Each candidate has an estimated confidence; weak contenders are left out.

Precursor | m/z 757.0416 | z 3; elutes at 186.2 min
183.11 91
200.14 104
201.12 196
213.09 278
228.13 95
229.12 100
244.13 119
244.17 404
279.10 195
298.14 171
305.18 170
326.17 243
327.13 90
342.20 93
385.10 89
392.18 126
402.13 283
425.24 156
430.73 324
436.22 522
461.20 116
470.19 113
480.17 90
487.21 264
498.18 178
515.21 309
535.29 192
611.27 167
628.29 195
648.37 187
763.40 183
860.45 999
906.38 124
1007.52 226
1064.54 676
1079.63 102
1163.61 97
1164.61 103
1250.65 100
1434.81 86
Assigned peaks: internal LS-H2O (183.11); internal LS (201.12); internal PD (213.09); internal DI (229.12); internal SVG (244.13); internal YD (279.10); y3 (305.18); internal PDL (326.17); internal DII (342.20); b4-NH3 (385.10); internal IYD (392.18); b4 (402.13); internal PDLV (425.24); y8++ (430.73); y4 (436.22); a5 (487.21); b5-NH3 (498.18); b5 (515.21); y5 (535.29); b6-NH3 (611.27); b6 (628.29); y6 (648.37); y7 (763.40); y8 (860.45); b8 (906.38); y9 (1007.52); y10 (1064.54); y11 (1163.61); y11 iso1 (1164.61); y12 (1250.65)
Candidates, best first:
1) NGDDIIYDLSVGFPDLVMGTK, 99%
Modified residues: none | Formula: C101H157N23O34S | Calculated monoisotopic mass: 2268.0984 Da | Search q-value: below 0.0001 | Precursor neutral mass: 2268.103 Da | Residues whose order the peaks leave open: N1-D4, Y7-D8, G19-K21

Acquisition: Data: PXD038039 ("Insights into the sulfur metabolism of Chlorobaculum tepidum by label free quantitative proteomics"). The origin of the sample is Chlorobaculum tepidum TLS. Experimental condition: material: whole cell lysate; time: 20 hours post incubation. Digestion protease: trypsin. Note that fragmentation was by HCD.